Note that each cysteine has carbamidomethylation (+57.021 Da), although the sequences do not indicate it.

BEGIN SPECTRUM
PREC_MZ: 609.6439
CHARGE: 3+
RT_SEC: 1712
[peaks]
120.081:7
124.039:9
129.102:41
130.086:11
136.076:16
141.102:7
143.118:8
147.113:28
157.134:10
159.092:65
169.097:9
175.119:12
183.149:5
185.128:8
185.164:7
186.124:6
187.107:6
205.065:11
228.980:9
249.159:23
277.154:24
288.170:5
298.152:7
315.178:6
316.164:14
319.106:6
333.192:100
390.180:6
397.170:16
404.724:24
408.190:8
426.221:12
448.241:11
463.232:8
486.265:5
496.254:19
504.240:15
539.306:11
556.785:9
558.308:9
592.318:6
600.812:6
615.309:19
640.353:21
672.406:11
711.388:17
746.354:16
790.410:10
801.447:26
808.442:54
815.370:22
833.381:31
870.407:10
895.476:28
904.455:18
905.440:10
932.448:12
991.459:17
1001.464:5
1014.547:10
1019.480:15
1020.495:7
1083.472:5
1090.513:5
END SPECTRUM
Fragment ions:
m/z 175.12: y1 +R
m/z 426.22: y3 +HN
m/z 539.31: y4 +L
m/z 640.35: y5 +T
m/z 711.39: y6 +A
m/z 808.44: y7 +P
m/z 404.72: y7^2
m/z 895.48: y8 +S
m/z 448.24: y8^2
m/z 486.27: b4
m/z 615.31: b5 +E
m/z 746.35: b6 +M
m/z 833.38: b7 +S
m/z 932.45: b8 +V
m/z 1019.48: b9 +S
m/z 815.37: b7-H2O
m/z 408.19: b7-H2O^2
m/z 1001.46: b9-H2O
m/z 904.46: a8
Leading candidate: RLSEEMSVSPATLHNR (almost certain)
Molecular formula: C75H127N25O26S; Calculated monoisotopic mass: 1825.9105 Da; Error: -0.3 ppm; Matched intensity: 35%; Cleavages seen: 11 of 15; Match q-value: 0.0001; Measured neutral mass: 1825.910 Da; Residues the ladder does not order: R1-E4, H14-N15

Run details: The digest was prepared with trypsin. The mass spectrometer used was Orbitrap Exploris 480, with HCD as the fragmentation method.